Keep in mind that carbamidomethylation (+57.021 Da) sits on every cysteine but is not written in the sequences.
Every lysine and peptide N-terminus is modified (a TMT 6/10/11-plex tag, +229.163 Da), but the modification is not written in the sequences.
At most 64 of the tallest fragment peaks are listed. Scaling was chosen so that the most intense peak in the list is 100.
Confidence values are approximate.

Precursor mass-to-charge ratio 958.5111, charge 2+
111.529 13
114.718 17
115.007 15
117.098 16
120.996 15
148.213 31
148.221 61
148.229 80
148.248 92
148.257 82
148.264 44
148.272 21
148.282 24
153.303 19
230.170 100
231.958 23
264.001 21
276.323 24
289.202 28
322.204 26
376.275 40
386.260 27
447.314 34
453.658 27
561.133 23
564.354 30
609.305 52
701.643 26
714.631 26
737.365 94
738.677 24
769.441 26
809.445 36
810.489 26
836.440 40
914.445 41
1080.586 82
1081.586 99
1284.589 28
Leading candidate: SYEQVPSQGFTSK (prob. 90%)
Modifications: only the fixed ones | Molecular formula: C80[13C]8H136N18[15N]2O27 | Calculated monoisotopic mass: 1915.0093 Da | Precursor mass error: -0.9 ppm | Intensity explained: 35% | Cleavages seen: 5 of 12 | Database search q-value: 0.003 | Protein: Tight junction protein 1 (TJP1, A0ABI7WLL3) | Residues: 1424-1436 | Protein's organism: Felis catus | Measured neutral mass: 1915.008 Da
Peak assignments:
  230.170 tag ion
  376.275 y1
  564.354 y3
  609.305 b3
  737.365 b4
  836.440 b5
  1080.586 y8
  1081.586 y8 isotope

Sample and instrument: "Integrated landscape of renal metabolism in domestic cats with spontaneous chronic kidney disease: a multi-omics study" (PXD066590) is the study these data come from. The sample is from Felis catus. Sample details: material: kidney cortex. Digestion protease: trypsin. Instrument: Orbitrap Fusion Lumos.